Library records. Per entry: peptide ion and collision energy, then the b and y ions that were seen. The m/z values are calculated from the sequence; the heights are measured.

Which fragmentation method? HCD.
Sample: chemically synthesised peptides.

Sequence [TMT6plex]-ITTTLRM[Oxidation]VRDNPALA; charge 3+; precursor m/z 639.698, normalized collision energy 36
203.139 89 y2
274.176 6 y3
343.254 50 b1
371.229 44 y4
444.302 86 b2
458.295 100 b6 2+
485.272 39 y5
531.813 8 b7 2+
545.350 19 b3
581.347 19 b8 2+
646.397 42 b4
659.397 8 b9 2+
716.911 25 b10 2+
759.481 14 b5
787.920 8 y14 2+
855.468 17 y8
1002.504 3 y9

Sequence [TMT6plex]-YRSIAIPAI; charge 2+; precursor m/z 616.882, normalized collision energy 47
132.102 22 y1
203.139 47 y2
300.192 49 y3
375.229 50 b4 2+
393.234 31 b1
410.748 90 b5 2+
467.290 15 b6 2+
515.816 8 b7 2+
549.335 31 b2
551.335 2 b8 2+
636.367 28 b3
749.451 62 b4
820.488 100 b5
933.572 14 b6

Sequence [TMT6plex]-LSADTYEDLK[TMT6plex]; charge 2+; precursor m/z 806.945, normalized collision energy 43
343.254 66 b1
376.276 63 y1
430.286 47 b2
489.360 100 y2
501.323 17 b3
604.387 21 y3
616.350 91 b4
717.398 23 b5
733.429 10 y4
880.461 9 b6
896.493 7 y5
997.540 11 y6
1009.504 9 b7
1112.567 3 y7
1124.531 30 b8
1183.604 2 y8
1237.615 2 b9
1270.636 7 y9

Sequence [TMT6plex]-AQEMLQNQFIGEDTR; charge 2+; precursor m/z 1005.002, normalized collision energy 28
175.119 7 y1
276.167 100 y2
301.207 13 b1
391.194 7 y3
429.266 9 b2
520.236 1 y4
558.308 14 b3
577.258 11 y5
689.349 11 b4
690.342 6 y6
802.433 8 b5
837.410 3 y7
930.492 7 b6
965.469 2 y8
1044.535 3 b7
1079.512 3 y9
1172.593 3 b8
1207.570 2 y10
1319.661 2 b9
1320.654 3 y11
1432.746 2 b10
1451.695 1 y12

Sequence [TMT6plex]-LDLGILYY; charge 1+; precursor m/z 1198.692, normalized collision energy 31
343.254 12 b1
345.145 2 y2
458.281 65 b2
571.365 26 b3
628.387 94 b4
741.471 100 b5
854.555 77 b6
1017.618 25 b7

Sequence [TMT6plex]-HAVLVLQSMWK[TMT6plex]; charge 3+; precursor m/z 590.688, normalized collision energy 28
219.637 1 b2 2+
269.171 11 b3 2+
281.681 4 y2 2+
325.713 59 b4 2+
347.201 2 y3 2+
367.229 3 b1
375.247 50 b5 2+
376.276 48 y1
431.789 14 b6 2+
438.266 11 b2
454.747 1 y5 2+
495.819 10 b7 2+
537.335 36 b3
539.335 15 b8 2+
562.355 100 y2
650.419 72 b4
693.396 32 y3
697.894 2 b10 2+
702.418 2 y10 2+
749.487 83 b5
780.428 59 y4
862.571 32 b6
908.486 22 y5
990.630 5 b7
1021.570 9 y6
1077.662 2 b8

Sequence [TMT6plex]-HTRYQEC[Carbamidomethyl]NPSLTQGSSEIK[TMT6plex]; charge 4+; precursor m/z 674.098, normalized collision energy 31
376.276 100 y1
440.210 6 b8 3+
489.360 81 y2
572.949 12 b12 3+
618.402 31 y3
634.642 25 b14 3+
639.859 6 y10 2+
659.812 75 b8 2+
705.434 38 y4
751.854 75 b10 2+
792.466 19 y5
808.396 75 b11 2+
849.488 44 y6
858.920 31 b12 2+
922.949 25 b13 2+
951.460 12 b14 2+
977.547 6 y7
1103.013 12 b17 2+

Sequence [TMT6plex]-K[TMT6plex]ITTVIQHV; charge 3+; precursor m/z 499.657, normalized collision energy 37
255.145 28 y2
294.218 3 b1 2+
350.760 2 b2 2+
383.204 1 y3
401.284 7 b3 2+
451.807 45 b4 2+
501.342 100 b5 2+
557.884 60 b6 2+
587.428 1 b1
621.913 41 b7 2+
902.608 2 b4
1001.676 4 b5
1114.760 4 b6

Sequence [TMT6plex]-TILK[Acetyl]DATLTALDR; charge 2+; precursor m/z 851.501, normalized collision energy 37
175.119 100 y1
290.146 9 y2
331.218 73 b1
403.230 6 y3
444.302 57 b2
457.281 4 b6 2+
474.267 9 y4
507.805 13 b7 2+
557.386 40 b3
575.315 13 y5
688.399 8 y6
727.492 26 b4
789.446 13 y7
842.518 82 b5
860.484 83 y8
913.556 21 b6
975.511 31 y9
1014.603 21 b7
1127.687 6 b8
1145.616 27 y10
1228.735 6 b9
1258.700 30 y11
1371.784 17 y12
1527.883 11 b12

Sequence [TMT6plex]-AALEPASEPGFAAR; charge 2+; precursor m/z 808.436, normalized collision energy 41
175.119 45 y1
246.156 7 y2
301.207 75 b1
317.193 7 y3
372.244 95 b2
374.193 3 y7 2+
464.262 3 y4
485.328 58 b3
521.283 3 y5
614.371 73 b4
618.336 100 y6
711.424 5 b5
747.378 3 y7
782.461 11 b6
834.410 6 y8
869.493 8 b7
905.448 5 y9
998.536 11 b8
1002.500 61 y10
1131.543 7 y11
1152.610 2 b10
1244.627 7 y12
1299.678 2 b11
1315.664 7 y13